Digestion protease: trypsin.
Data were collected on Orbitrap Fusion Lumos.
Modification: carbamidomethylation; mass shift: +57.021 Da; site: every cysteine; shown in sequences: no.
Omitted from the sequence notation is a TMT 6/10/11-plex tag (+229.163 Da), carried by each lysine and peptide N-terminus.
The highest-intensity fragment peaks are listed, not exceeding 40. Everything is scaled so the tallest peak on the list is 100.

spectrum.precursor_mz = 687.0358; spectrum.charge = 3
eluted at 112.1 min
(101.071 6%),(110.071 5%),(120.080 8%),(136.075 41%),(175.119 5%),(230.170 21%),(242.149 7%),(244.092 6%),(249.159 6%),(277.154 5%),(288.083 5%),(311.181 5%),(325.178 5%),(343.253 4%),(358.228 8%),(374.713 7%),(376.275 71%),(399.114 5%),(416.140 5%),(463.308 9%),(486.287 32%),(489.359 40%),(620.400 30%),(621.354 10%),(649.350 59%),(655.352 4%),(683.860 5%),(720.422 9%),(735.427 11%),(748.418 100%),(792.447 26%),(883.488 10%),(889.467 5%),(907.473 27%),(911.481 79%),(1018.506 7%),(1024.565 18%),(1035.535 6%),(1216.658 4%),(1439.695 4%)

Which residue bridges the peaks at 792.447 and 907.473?
The spacing of 115.026 matches aspartate (D), whose residue mass is 115.027.

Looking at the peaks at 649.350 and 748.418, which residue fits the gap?
Observed 99.068, residue mass 99.068, matched to valine (V).

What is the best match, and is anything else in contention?
- QQYVYLQDGDMIK | very high, 99%

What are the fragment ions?
748.42 [b4], 911.48 [b5], 376.28 [y1], 649.35 [b3], 136.08 [Y immonium], 489.36 [y2], 486.29 [b2], 620.40 [y3], 907.47 [y6], 792.45 [y5], 230.17 [intact tag], 1024.57 [b6], 735.43 [y4], 883.49 [a5], 621.35 [a3], 720.42 [a4], 358.23 [b1], 242.15 [LQ internal], 1018.51 [y7-NH3], 1035.54 [y7], 244.09 [QD internal], 101.07 [Q immonium], 249.16 [YL-CO internal], 416.14 [QDGD internal], 277.15 [YL internal], 288.08 [DGD internal], 889.47 [y6-H2O], 1439.70 [b10]

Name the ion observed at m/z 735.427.
m/z 735.427 = y4; the last 4 residues (DMIK), charge 1+.

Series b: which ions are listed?
b1, b2, b3, b4, b5, b6 and b10.

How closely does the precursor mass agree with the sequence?
The calculated m/z is 687.0360, so the error is -0.3 ppm.

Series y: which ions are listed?
y1, y2, y3, y4, y5, y6 and y7.